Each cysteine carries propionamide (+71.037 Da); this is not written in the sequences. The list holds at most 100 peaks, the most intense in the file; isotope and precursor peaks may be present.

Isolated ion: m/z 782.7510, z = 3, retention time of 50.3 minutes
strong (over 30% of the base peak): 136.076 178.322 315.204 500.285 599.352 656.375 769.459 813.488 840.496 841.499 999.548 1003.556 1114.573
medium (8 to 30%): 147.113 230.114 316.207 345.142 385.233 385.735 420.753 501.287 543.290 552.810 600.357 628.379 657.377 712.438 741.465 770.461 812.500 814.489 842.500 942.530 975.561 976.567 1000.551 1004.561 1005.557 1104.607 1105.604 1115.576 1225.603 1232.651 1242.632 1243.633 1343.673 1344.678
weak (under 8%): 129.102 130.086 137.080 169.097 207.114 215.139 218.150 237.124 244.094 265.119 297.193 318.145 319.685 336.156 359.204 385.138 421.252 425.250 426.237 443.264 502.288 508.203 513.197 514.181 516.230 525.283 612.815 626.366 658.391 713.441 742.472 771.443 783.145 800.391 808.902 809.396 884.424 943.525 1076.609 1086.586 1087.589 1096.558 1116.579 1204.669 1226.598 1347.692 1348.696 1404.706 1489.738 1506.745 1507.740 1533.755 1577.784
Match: RTTPSIIAYTQDGETLVGQPAK
Conf.: secure, 99%
Mods: none
Elemental formula: C102H168N28O35
Precursor error: +3.6 ppm
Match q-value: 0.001
Peptide ends: one end was not made by the enzyme
Order taken from the database: R1-T3, P4-S5
Interpreted peaks:
y(1)-H2O: 129.102
y(1)-NH3: 130.086
imm Y: 136.076
imm Y 13C: 137.080
y(1): 147.113
internal PA: 169.097
internal TL: 215.139
y(2): 218.150
internal TQ: 230.114
internal YT-CO: 237.124
internal QD: 244.094
internal YT: 265.119
y(3)-H2O: 297.193
y(3): 315.204
y(3) 13C: 316.207
internal AYT-H2O: 318.145
b(6)-H2O 2+: 319.685
internal AYT: 336.156
internal TQD: 345.142
b(3): 359.204
b(7) 2+: 385.233
b(7) 2+ 13C: 385.735
b(8) 2+: 420.753
b(8) 2+ 13C: 421.252
y(4)-H2O: 425.250
y(4)-NH3: 426.237
y(4): 443.264
y(5): 500.285
y(5) 13C: 501.287
y(5) 13C2: 502.288
internal YTQD: 508.203
b(5)-H2O: 525.283
b(5): 543.290
b(10) 2+: 552.810
y(6): 599.352
y(6) 13C: 600.357
y(12)-H2O 2+: 612.815
a(6): 628.379
b(6): 656.375
b(6) 13C: 657.377
y(7): 712.438
y(7) 13C: 713.441
a(7): 741.465
a(7) 13C: 742.472
b(7): 769.459
b(7) 13C: 770.461
b(15)-H2O 2+: 808.902
b(15)-H2O 2+ 13C: 809.396
a(8): 812.500
y(8): 813.488
y(8) 13C: 814.489
b(8): 840.496
b(8) 13C: 841.499
b(8) 13C2: 842.500
y(9): 942.530
y(9) 13C: 943.525
a(9): 975.561
a(9) 13C: 976.567
y(10): 999.548
y(10) 13C: 1000.551
b(9): 1003.556
b(9) 13C: 1004.561
b(9) 13C2: 1005.557
a(10): 1076.609
b(10)-H2O: 1086.586
b(10)-H2O 13C: 1087.589
y(11)-H2O: 1096.558
b(10): 1104.607
b(10) 13C: 1105.604
y(11): 1114.573
y(11) 13C: 1115.576
y(11) 13C2: 1116.579
y(12)-NH3: 1225.603
y(12)-NH3 13C: 1226.598
y(12): 1242.632
y(12) 13C: 1243.633
y(13): 1343.673
y(13) 13C: 1344.678
b(12): 1347.692
b(12) 13C: 1348.696
b(13): 1404.706
y(14): 1506.745
y(14) 13C: 1507.740
b(14): 1533.755
y(15): 1577.784

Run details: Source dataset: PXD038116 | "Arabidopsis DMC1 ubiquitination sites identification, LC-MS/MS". Sample conditions: organism: Arabidopsis thaliana; material: recombinant DMC1 protein purified from Escherichia coli; treatment: in vitro ubiquitination assay. The proteins underwent trypsin digestion. MS used: Orbitrap Fusion Lumos.